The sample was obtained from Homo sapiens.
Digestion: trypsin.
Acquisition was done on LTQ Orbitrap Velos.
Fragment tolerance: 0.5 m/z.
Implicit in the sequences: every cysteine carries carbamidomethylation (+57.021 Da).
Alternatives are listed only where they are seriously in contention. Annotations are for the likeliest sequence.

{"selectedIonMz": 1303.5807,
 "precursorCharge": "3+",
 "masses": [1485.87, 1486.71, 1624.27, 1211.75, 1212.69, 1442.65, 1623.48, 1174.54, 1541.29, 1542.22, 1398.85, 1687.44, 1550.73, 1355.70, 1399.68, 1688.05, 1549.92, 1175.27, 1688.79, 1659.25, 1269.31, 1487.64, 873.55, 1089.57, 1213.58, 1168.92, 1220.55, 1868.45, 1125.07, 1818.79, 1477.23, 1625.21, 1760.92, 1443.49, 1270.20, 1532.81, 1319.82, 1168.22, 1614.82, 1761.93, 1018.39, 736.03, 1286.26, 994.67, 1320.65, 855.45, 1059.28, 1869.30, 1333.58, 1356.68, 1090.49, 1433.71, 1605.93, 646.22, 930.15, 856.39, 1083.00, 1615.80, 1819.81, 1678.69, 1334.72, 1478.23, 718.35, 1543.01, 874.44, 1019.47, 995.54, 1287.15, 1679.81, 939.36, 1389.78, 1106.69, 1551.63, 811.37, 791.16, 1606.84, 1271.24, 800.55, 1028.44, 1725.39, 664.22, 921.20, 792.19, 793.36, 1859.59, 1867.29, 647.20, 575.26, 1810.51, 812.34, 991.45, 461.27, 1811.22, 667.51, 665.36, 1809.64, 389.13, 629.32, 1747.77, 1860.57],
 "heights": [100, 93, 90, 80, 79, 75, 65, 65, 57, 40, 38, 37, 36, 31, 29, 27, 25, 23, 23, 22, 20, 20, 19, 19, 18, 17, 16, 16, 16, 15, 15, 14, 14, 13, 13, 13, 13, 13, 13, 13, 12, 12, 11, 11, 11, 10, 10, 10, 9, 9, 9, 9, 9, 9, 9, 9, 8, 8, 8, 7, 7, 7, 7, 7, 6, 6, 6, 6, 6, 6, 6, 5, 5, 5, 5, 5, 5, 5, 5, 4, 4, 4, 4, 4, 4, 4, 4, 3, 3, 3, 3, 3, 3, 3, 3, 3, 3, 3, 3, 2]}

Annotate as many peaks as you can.
461.27 y(4), 718.35 y(6), 855.45 y(7), 1018.39 y(8), 1089.57 y(9), 1220.55 y(10), 1333.58 y(11), 667.51 y(11) 2+, 736.03 y(12) 2+, 873.55 y(14) 2+, 930.15 y(15) 2+, 994.67 y(16) 2+, 1059.28 y(17) 2+, 1168.22 y(19) 2+, 1211.75 y(20) 2+, 1269.31 y(21) 2+, 1319.82 y(22) 2+, 1398.85 y(24) 2+, 1442.65 y(25) 2+, 1485.87 y(26) 2+, 1549.92 y(27) 2+, 1623.48 y(28) 2+, 1687.44 y(30) 2+, 1760.92 y(31) 2+, 1174.54 y(31) 3+, 1818.79 y(32) 2+, 389.13 b(3), 664.22 b(6), 811.37 b(7), 939.36 b(8), 1389.78 y(24)-H2O 2+, 575.26 b(5)-H2O, 646.22 b(6)-H2O, 647.20 b(6)-H2O 13C, 812.34 b(7) 13C, 1019.47 y(8) 13C, 1090.49 y(9) 13C, 1334.72 y(11) 13C

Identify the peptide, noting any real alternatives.
SWDFGAFQSSSATDSSMEEIFQHLMAYHQEASKR
Estimated probability: 99%